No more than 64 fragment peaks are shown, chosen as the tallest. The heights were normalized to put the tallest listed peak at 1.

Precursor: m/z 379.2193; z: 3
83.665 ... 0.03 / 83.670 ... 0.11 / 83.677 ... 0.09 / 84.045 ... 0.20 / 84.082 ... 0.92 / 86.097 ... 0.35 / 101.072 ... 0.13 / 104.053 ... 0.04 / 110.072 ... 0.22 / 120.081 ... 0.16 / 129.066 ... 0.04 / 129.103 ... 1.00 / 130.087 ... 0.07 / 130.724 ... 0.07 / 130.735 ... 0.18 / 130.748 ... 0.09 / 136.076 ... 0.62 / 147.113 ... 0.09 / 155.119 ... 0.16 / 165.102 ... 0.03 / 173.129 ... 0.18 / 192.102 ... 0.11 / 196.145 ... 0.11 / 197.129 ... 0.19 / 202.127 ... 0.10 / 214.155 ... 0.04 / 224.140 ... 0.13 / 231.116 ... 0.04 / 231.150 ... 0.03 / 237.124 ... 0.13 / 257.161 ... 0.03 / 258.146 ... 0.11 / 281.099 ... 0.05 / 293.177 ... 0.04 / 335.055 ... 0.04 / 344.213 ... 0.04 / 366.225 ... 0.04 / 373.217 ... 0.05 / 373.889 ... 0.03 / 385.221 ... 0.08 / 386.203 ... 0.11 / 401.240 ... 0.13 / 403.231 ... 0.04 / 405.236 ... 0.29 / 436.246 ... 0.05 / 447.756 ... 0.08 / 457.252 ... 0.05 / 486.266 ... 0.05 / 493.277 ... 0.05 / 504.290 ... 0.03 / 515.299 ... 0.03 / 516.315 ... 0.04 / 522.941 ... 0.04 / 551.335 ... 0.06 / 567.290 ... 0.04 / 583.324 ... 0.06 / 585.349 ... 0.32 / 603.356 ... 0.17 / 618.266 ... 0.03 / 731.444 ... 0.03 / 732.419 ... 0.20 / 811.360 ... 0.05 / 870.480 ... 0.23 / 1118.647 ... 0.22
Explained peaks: 147.113 is y1; 403.231 is y3; 516.315 is y4; 731.444 is y6; 366.225 is y6^2; 447.756 is y7^2; 129.103 is y1-H2O; 130.087 is y1-NH3; 257.161 is y2-H2O; 258.146 is y2-NH3; 385.221 is y3-H2O; 386.203 is y3-NH3; 224.140 is b2-H2O; 515.299 is b4-H2O; 486.266 is b8-H2O^2; 101.072 is a1; 214.155 is a2; 373.217 is precursor-H2O^3; 84.045 is imm Q-NH3; 84.082 is imm K-NH3; 86.097 is imm L/I; 136.076 is imm Y
Candidate: QLYKSLQQK
Probability correct: 99%
Chemical formula: C51H86N14O15 | Bond coverage: 5 of 8 | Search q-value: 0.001 | Source protein: Apolipoprotein L6 (APOL6, Q9BWW8) | Protein's organism: Homo sapiens | Observed mass: 1134.636 Da | Order not fixed by the main ion series: Q1-L2, K4-S5

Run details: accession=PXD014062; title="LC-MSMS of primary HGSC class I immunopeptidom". The sample was obtained from Homo sapiens. Sample details: material: ovarian tumor tissue; clinical group: high-grade serous ovarian carcinoma; extract: MHC class I immunoprecipitated peptides (W6/32). Measurement was carried out with no protease digestion. Measurements were performed with Q Exactive HF as the instrument.